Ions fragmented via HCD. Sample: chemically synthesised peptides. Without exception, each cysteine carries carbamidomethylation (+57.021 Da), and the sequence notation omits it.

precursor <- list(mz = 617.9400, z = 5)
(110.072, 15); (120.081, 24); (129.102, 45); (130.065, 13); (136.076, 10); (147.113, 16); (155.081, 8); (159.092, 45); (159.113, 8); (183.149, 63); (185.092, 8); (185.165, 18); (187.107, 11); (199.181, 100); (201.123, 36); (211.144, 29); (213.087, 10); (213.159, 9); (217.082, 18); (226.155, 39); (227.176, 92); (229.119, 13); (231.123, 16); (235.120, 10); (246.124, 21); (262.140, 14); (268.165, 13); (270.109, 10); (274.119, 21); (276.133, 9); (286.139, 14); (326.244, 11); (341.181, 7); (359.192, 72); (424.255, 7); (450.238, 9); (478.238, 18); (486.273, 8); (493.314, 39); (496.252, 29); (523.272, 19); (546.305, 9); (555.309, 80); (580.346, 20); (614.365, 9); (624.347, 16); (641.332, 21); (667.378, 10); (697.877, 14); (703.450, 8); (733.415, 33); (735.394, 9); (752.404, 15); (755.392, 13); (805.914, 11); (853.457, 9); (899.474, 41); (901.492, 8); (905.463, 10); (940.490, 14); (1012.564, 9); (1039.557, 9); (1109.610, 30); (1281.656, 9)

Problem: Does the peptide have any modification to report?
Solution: No modifications to list.

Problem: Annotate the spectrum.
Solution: 147.113 (y1 +K) | 262.140 (y2 +D) | 359.192 (y3 +P) | 496.252 (y4 +H) | 624.347 (y5 +K) | 752.404 (y6 +Q) | 899.474 (y7 +F) | 450.238 (y7^2) | 1012.564 (y8 +I) | 1109.610 (y9 +P) | 555.309 (y9^2) | 1281.656 (y11 +GD) | 641.332 (y11^2) | 697.877 (y12^2 +L) | 755.392 (y13^2 +D) | 805.914 (y14^2 +T) | 227.176 (b2 +IL) | 326.244 (b3 +V) | 129.102 (y1-H2O) | 341.181 (y3-H2O) | 478.238 (y4-H2O) | 546.305 (y9-H2O^2) | 853.457 (y15-H2O^2) | 199.181 (a2) | 155.081 (int. GP) | 159.113 (int. VS-CO) | 183.149 (int. PI-CO) | 185.092 (int. SP) | 185.165 (int. LV-CO) | 187.107 (int. VS) | 201.123 (int. DL-CO) | 211.144 (int. PI) | 213.087 (int. DP) | 213.159 (int. LV) | 217.082 (int. TD) | 226.155 (int. PK) | 229.119 (int. DL) | 235.120 (int. HP) | 246.124 (int. SW-CO) | 268.165 (int. PIG) | 270.109 (int. GDP) | 274.119 (int. SW) | 276.133 (int. FQ) | 286.139 (int. DLG) | 486.273 (int. LVSW) | 493.314 (int. PKPIG) | 614.365 (int. PIFQK) | 110.072 (imm(H)) | 120.081 (imm(F)) | 159.092 (imm(W))

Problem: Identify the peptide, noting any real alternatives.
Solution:
1. ILVSWSSPKPIGPLTDLGDPIFQKHPDK	0.99

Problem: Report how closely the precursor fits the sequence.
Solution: Theory gives m/z 617.9402; the error is then -0.4 ppm.

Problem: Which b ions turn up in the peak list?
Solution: b2 and b3.

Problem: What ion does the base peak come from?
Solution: That peak, m/z 199.181, is a2: the first 2 residues (IL), charge 1+, minus CO.

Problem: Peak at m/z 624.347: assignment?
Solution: You are looking at y5 at m/z 624.347, which corresponds to the last 5 residues (KHPDK), charge 1+.